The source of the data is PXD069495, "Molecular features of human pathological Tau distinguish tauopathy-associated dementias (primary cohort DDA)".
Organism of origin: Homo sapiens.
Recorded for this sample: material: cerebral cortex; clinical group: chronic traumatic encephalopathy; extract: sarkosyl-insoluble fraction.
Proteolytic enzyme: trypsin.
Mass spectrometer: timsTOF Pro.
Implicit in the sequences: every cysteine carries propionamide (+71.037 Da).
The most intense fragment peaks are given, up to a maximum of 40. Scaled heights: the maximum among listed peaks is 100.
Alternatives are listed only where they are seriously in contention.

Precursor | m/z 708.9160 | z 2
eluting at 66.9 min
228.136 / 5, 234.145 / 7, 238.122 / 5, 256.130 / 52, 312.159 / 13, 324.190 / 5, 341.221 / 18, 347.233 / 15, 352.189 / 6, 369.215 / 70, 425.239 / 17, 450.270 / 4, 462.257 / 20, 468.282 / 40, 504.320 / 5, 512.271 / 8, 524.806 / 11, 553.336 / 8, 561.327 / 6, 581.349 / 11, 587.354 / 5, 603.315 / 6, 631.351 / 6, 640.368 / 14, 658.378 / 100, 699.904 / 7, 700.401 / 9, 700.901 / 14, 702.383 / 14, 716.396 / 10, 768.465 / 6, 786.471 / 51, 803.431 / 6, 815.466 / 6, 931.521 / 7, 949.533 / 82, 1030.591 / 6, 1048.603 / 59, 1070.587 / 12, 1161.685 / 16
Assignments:
234.15: y2 +SK
347.23: y3 +L
462.26: y4 +D
561.33: y5 +V
658.38: y6 +P
786.47: y7 +K
949.53: y8 +Y
1048.60: y9 +V
524.81: y9(2+)
1161.69: y10 +I
581.35: y10(2+)
256.13: b2 +(fo)-VQ
369.22: b3 +I
468.28: b4 +V
631.35: b5 +Y
1070.59: b9
640.37: y6-H2O
768.47: y7-H2O
931.52: y8-H2O
1030.59: y9-H2O
238.12: b2-H2O
352.19: b3-NH3
450.27: b4-H2O
228.14: a2
341.22: a3
699.90: parent-H2O(2+)
700.40: parent-NH3(2+)
312.16: int. PVD
425.24: int. PVDL
504.32: int. IVYK
512.27: int. PVDLS
700.90: parent-NH3(2+) 13C
Interpretation: (fo)-VQIVYKPVDLSK
Reliability: 90%
Calculated mass: 1415.8024 Da; Precursor mass error: +10.6 ppm; Share of listed intensity explained: 92%; Bond coverage: 9 of 11; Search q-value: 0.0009; Organism: Homo sapiens; Neutral mass: 1415.817 Da